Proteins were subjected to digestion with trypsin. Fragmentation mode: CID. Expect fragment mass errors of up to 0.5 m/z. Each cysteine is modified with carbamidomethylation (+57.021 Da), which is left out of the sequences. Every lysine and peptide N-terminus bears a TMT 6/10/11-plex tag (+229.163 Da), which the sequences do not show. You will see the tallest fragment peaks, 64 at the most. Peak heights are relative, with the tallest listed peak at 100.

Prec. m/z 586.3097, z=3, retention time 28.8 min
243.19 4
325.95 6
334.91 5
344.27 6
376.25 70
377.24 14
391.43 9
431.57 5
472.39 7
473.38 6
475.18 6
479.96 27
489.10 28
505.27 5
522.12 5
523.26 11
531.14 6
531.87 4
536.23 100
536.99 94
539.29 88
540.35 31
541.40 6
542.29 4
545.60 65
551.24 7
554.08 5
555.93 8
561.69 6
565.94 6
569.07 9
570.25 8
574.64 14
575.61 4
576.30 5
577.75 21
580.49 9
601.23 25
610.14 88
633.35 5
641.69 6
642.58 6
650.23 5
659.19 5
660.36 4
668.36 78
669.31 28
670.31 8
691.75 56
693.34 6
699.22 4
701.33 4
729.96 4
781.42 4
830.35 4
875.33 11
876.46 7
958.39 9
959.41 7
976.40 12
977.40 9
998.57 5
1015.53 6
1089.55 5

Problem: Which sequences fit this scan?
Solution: DWQSETIEYK
ID confidence: 0.99

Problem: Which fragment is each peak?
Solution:
- y1, 376.25
- y1 M+1, 377.24
- y4(2+), 391.43
- b6-H2O(2+), 479.96
- b6(2+), 489.10
- b2, 531.14
- b7-H2O(2+), 536.23
- y2, 539.29
- y2 M+1, 540.35
- b7(2+), 545.60
- p-H2O(3+), 580.49
- b8-H2O(2+) or b8-NH3(2+), 601.23
- b8(2+), 610.14
- y3, 668.36
- y3 M+1, 669.31
- b9(2+), 691.75
- y4, 781.42
- b5, 875.33
- b5 M+1, 876.46
- b6-H2O, 958.39
- b6, 976.40
- b6 M+1, 977.40
- b7, 1089.55

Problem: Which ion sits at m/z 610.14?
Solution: That peak, m/z 610.14, is b8(2+): the first 8 residues (DWQSETIE), charge 2+.